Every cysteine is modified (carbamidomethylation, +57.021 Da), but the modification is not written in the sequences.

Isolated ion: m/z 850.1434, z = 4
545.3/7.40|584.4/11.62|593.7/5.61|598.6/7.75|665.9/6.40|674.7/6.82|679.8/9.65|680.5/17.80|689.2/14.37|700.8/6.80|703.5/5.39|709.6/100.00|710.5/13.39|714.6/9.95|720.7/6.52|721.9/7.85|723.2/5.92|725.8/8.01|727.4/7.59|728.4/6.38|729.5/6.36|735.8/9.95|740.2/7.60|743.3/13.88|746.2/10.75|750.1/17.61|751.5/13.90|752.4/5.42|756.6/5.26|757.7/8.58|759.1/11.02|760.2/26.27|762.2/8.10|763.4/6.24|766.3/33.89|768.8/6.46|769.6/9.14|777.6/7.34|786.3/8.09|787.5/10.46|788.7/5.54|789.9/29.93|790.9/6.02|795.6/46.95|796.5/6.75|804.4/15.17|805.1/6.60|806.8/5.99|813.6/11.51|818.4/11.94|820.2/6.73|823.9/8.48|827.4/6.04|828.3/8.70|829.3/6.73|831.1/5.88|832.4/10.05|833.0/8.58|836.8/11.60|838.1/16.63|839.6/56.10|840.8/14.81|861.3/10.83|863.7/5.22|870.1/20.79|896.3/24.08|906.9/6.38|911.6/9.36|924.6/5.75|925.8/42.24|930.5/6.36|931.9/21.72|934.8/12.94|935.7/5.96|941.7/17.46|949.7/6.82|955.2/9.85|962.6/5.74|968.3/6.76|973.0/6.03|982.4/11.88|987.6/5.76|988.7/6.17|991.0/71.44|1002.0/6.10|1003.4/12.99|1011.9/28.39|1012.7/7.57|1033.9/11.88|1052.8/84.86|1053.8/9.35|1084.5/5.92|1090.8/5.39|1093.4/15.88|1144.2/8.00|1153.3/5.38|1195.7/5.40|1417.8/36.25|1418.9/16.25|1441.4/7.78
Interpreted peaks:
m/z 680.5: y5
m/z 689.2: b11²⁺
m/z 709.6: y12²⁺
m/z 751.5: y6
m/z 752.4: y6 13C
m/z 766.3: y13²⁺
m/z 804.4: b13²⁺
m/z 839.6: y14²⁺
m/z 861.3: b14²⁺
m/z 896.3: y15²⁺
m/z 911.6: b8-H2O
m/z 925.8: b15-H2O²⁺
m/z 931.9: y16²⁺
m/z 934.8: b15²⁺
m/z 941.7: y23³⁺
m/z 991.0: b16²⁺
m/z 1011.9: y17²⁺
m/z 1052.8: y26³⁺
m/z 1093.4: y18²⁺
m/z 1195.7: b10-H2O
m/z 1417.8: y12
m/z 1418.9: y12 13C
m/z 1441.4: b24²⁺
Potential peptides:
  EIGEFSEHHFYCAIFIPSTEDHAYQLEK	very high
Elemental formula: C155H217N37O48S
Theoretical neutral mass: 3396.5397 Da
Matched intensity: 48%
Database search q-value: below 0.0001
From protein: Signal transduction protein TRAP (traP, Q7A2Q4)
Measured neutral mass: 3396.544 Da
Order not shown by the fragments: E1-I2, G3-F5, S6-F10, P17-H22, Q25-K28

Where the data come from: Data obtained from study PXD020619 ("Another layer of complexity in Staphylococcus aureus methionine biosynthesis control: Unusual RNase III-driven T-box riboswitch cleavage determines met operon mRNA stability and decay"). Species: Staphylococcus aureus subsp. aureus str. Newman. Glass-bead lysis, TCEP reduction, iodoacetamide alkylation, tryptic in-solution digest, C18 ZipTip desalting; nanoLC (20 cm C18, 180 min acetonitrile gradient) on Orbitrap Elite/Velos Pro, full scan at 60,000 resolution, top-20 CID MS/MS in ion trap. The peptides result from digestion with trypsin. Which fragmentation method? CID. Expect fragment mass errors of up to 0.5 m/z.